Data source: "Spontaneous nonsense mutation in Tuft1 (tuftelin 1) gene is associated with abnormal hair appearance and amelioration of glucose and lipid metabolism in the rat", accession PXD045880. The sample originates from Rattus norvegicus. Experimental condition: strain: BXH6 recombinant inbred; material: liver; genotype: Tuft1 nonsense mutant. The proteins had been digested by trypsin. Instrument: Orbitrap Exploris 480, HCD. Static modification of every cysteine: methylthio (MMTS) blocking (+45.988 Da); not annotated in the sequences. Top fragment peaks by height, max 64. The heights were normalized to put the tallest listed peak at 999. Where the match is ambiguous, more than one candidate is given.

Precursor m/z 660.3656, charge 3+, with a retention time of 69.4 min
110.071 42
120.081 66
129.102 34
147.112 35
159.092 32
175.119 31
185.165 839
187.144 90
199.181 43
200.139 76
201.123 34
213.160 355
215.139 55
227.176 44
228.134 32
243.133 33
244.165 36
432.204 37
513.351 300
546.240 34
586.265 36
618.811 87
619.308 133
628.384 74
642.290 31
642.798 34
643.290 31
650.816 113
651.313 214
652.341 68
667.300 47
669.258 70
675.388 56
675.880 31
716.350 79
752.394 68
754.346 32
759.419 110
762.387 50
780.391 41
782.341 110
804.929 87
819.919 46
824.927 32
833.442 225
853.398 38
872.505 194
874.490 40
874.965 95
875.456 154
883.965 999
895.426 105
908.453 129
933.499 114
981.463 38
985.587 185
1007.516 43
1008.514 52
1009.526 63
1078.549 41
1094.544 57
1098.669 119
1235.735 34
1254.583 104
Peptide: IVTGGSDNHLILMDLRPK, 0.99
Mods: none
Chemical formula: C86H147N25O26S
Calculated mass: 1978.0670 Da
Explained intensity: 63%
Precursor neutral mass: 1978.075 Da
Residues whose order the peaks leave open: G5-D7, L15-R16
Peak identities:
110.071 42 imm(H)
120.081 66 unassigned
129.102 34 y1-H2O
147.112 35 y1
159.092 32 unassigned
175.119 31 unassigned
185.165 839 a2
187.144 90 unassigned
199.181 43 int. LI-CO
200.139 76 unassigned
201.123 34 int. VT
213.160 355 b2
215.139 55 unassigned
227.176 44 int. LI
228.134 32 unassigned
243.133 33 unassigned
244.165 36 y2
432.204 37 b9-H2O^2
513.351 300 y4
546.240 34 unassigned
586.265 36 unassigned
618.811 87 unassigned
619.308 133 unassigned
628.384 74 y5
642.290 31 unassigned
642.798 34 unassigned
643.290 31 unassigned
650.816 113 unassigned
651.313 214 unassigned
652.341 68 unassigned
667.300 47 unassigned
669.258 70 unassigned
675.388 56 y11^2
675.880 31 unassigned
716.350 79 unassigned
752.394 68 unassigned
754.346 32 unassigned
759.419 110 y6
762.387 50 unassigned
780.391 41 unassigned
782.341 110 unassigned
804.929 87 y14^2
819.919 46 unassigned
824.927 32 y15-NH3^2
833.442 225 y15^2
853.398 38 unassigned
872.505 194 y7
874.490 40 unassigned
874.965 95 y16-H2O^2
875.456 154 y16-NH3^2
883.965 999 y16^2
895.426 105 unassigned
908.453 129 unassigned
933.499 114 y17^2
981.463 38 unassigned
985.587 185 y8
1007.516 43 unassigned
1008.514 52 unassigned
1009.526 63 unassigned
1078.549 41 unassigned
1094.544 57 unassigned
1098.669 119 y9
1235.735 34 y10
1254.583 104 unassigned
Probably co-isolated: ELAVQIYEEAR (2+, m/z 660.84): 175.119 y1, 243.133 b2, 667.300 y5, 780.391 y6, 908.453 y7, 1007.516 y8, 1078.549 y9